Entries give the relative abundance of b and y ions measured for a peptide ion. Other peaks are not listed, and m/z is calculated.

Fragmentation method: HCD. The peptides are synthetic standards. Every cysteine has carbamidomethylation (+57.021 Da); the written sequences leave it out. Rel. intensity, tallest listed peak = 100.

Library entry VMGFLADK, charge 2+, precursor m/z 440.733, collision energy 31
mz:147.11; intensity:26; id:y1
mz:231.12; intensity:12; id:b2
mz:262.14; intensity:21; id:y2
mz:288.14; intensity:4; id:b3
mz:333.18; intensity:20; id:y3
mz:391.20; intensity:1; id:y7^2+
mz:435.21; intensity:1; id:b4
mz:446.26; intensity:17; id:y4
mz:593.33; intensity:5; id:y5
mz:650.35; intensity:100; id:y6
mz:781.39; intensity:37; id:y7

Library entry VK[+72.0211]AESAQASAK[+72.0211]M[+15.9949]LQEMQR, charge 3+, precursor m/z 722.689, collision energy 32
mz:175.12; intensity:57; id:y1
mz:300.19; intensity:100; id:b2
mz:303.18; intensity:27; id:y2
mz:329.67; intensity:11; id:b6^2+
mz:371.23; intensity:36; id:b3
mz:393.70; intensity:14; id:b7^2+
mz:402.71; intensity:3; id:y6^2+
mz:429.22; intensity:36; id:b8^2+
mz:434.22; intensity:34; id:y3
mz:476.22; intensity:6; id:y7^2+
mz:500.27; intensity:19; id:b4
mz:563.26; intensity:49; id:y4
mz:576.28; intensity:9; id:y8^2+
mz:587.30; intensity:18; id:b5
mz:611.80; intensity:11; id:y9^2+
mz:658.34; intensity:70; id:b6
mz:681.83; intensity:10; id:b12^2+
mz:691.32; intensity:72; id:y5
mz:786.40; intensity:8; id:b7
mz:790.38; intensity:3; id:y13^2+
mz:804.40; intensity:55; id:y6
mz:866.92; intensity:6; id:b15^2+
mz:951.44; intensity:53; id:y7
mz:1015.51; intensity:4; id:b10
mz:1034.00; intensity:4; id:y17^2+
mz:1151.55; intensity:1; id:y8
mz:1222.59; intensity:15; id:y9
mz:1309.62; intensity:3; id:y10
mz:1380.66; intensity:7; id:y11

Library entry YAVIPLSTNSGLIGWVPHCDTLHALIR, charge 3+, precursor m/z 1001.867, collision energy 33
mz:175.12; intensity:9; id:y1
mz:235.11; intensity:100; id:b2
mz:288.20; intensity:3; id:y2
mz:334.18; intensity:49; id:b3
mz:401.29; intensity:2; id:y3
mz:472.32; intensity:6; id:y4
mz:609.38; intensity:5; id:y5
mz:618.32; intensity:7; id:y10^2+
mz:666.85; intensity:13; id:y11^2+
mz:823.51; intensity:13; id:y7
mz:894.47; intensity:2; id:y15^2+
mz:938.54; intensity:5; id:y8
mz:1098.57; intensity:10; id:y9
mz:1235.63; intensity:6; id:y10
mz:1279.17; intensity:2; id:y23^2+
mz:1332.68; intensity:57; id:y11
mz:1335.71; intensity:9; id:y24^2+
mz:1431.75; intensity:9; id:y12
mz:1617.83; intensity:3; id:y13
mz:1674.85; intensity:13; id:y14
mz:1787.94; intensity:3; id:y15

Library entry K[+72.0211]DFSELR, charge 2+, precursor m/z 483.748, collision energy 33
mz:175.12; intensity:24; id:y1
mz:288.20; intensity:37; id:y2
mz:316.15; intensity:29; id:b2
mz:326.18; intensity:3; id:y5^2+
mz:417.25; intensity:7; id:y3
mz:463.22; intensity:9; id:b3
mz:504.28; intensity:35; id:y4
mz:651.35; intensity:99; id:y5
mz:766.37; intensity:100; id:y6

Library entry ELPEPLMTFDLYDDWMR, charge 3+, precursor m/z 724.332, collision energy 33
mz:175.12; intensity:32; id:y1
mz:243.13; intensity:20; id:b2
mz:306.16; intensity:11; id:y2
mz:340.19; intensity:8; id:b3
mz:443.18; intensity:4; id:y6^2+
mz:469.23; intensity:7; id:b4
mz:492.24; intensity:62; id:y3
mz:607.27; intensity:46; id:y4
mz:722.29; intensity:86; id:y5
mz:810.41; intensity:8; id:b7
mz:885.36; intensity:100; id:y6
mz:911.45; intensity:5; id:b8
mz:998.44; intensity:42; id:y7
mz:1113.47; intensity:48; id:y8
mz:1173.55; intensity:7; id:b10
mz:1260.54; intensity:16; id:y9
mz:1286.63; intensity:5; id:b11
mz:1361.58; intensity:13; id:y10

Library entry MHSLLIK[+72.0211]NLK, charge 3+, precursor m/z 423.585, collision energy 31
mz:147.11; intensity:25; id:y1
mz:260.20; intensity:10; id:y2
mz:269.11; intensity:27; id:b2
mz:287.68; intensity:5; id:y4^2+
mz:291.66; intensity:1; id:b5^2+
mz:344.22; intensity:12; id:y5^2+
mz:356.14; intensity:22; id:b3
mz:374.24; intensity:24; id:y3
mz:400.77; intensity:2; id:y6^2+
mz:448.26; intensity:1; id:b7^2+
mz:469.22; intensity:30; id:b4
mz:574.36; intensity:100; id:y4
mz:582.31; intensity:49; id:b5
mz:687.44; intensity:40; id:y5
mz:695.39; intensity:8; id:b6
mz:895.51; intensity:1; id:b7
mz:913.61; intensity:1; id:y7
mz:1009.55; intensity:1; id:b8

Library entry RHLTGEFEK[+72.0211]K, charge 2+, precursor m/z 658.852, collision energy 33
mz:147.11; intensity:32; id:y1
mz:294.17; intensity:6; id:b2
mz:347.23; intensity:73; id:y2
mz:347.69; intensity:6; id:b6^2+
mz:407.25; intensity:7; id:b3
mz:421.22; intensity:3; id:b7^2+
mz:485.74; intensity:4; id:b8^2+
mz:508.30; intensity:6; id:b4
mz:565.32; intensity:3; id:b5
mz:580.80; intensity:2; id:y9^2+
mz:585.80; intensity:9; id:b9^2+
mz:623.34; intensity:10; id:y4
mz:694.36; intensity:35; id:b6
mz:809.40; intensity:6; id:y6
mz:841.43; intensity:18; id:b7
mz:910.45; intensity:10; id:y7
mz:970.47; intensity:100; id:b8
mz:1023.54; intensity:4; id:y8
mz:1160.59; intensity:7; id:y9
mz:1170.59; intensity:28; id:b9

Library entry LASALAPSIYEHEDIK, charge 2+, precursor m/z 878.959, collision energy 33
mz:147.11; intensity:5; id:y1
mz:185.13; intensity:20; id:b2
mz:260.20; intensity:10; id:y2
mz:272.16; intensity:32; id:b3
mz:343.20; intensity:33; id:b4
mz:375.22; intensity:4; id:y3
mz:456.28; intensity:11; id:b5
mz:504.27; intensity:4; id:y4
mz:527.32; intensity:4; id:b6
mz:567.28; intensity:1; id:y9^2+
mz:615.80; intensity:12; id:y10^2+
mz:641.33; intensity:23; id:y5
mz:651.32; intensity:3; id:y11^2+
mz:770.37; intensity:11; id:y6
mz:933.43; intensity:16; id:y7
mz:1046.52; intensity:6; id:y8
mz:1133.55; intensity:10; id:y9
mz:1230.60; intensity:100; id:y10
mz:1301.64; intensity:35; id:y11
mz:1414.72; intensity:9; id:y12
mz:1485.76; intensity:2; id:y13
mz:1497.72; intensity:1; id:b14
mz:1572.79; intensity:2; id:y14

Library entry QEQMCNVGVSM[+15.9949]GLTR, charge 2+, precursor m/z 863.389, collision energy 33
mz:175.12; intensity:100; id:y1
mz:276.17; intensity:17; id:y2
mz:446.27; intensity:10; id:y4
mz:593.31; intensity:8; id:y5
mz:680.34; intensity:40; id:y6
mz:836.43; intensity:54; id:y8
mz:935.50; intensity:13; id:y9

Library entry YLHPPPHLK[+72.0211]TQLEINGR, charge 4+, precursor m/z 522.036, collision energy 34
mz:175.12; intensity:27; id:y1
mz:230.14; intensity:3; id:y4^2+
mz:232.14; intensity:15; id:y2
mz:277.15; intensity:3; id:b2
mz:346.18; intensity:62; id:y3
mz:353.19; intensity:1; id:b6^2+
mz:385.88; intensity:2; id:b9^3+
mz:414.21; intensity:74; id:b3
mz:419.56; intensity:4; id:b10^3+
mz:421.72; intensity:8; id:b7^2+
mz:459.27; intensity:100; id:y4
mz:478.26; intensity:2; id:b8^2+
mz:511.27; intensity:1; id:b4
mz:578.32; intensity:19; id:b9^2+
mz:588.31; intensity:55; id:y5
mz:608.32; intensity:1; id:b5
mz:628.84; intensity:14; id:b10^2+
mz:692.87; intensity:21; id:b11^2+
mz:701.39; intensity:13; id:y6
mz:749.41; intensity:7; id:b12^2+
mz:813.94; intensity:1; id:b13^2+
mz:829.45; intensity:1; id:y7
mz:842.43; intensity:6; id:b7
mz:927.50; intensity:3; id:b15^2+
mz:955.51; intensity:8; id:b8
mz:1155.63; intensity:1; id:b9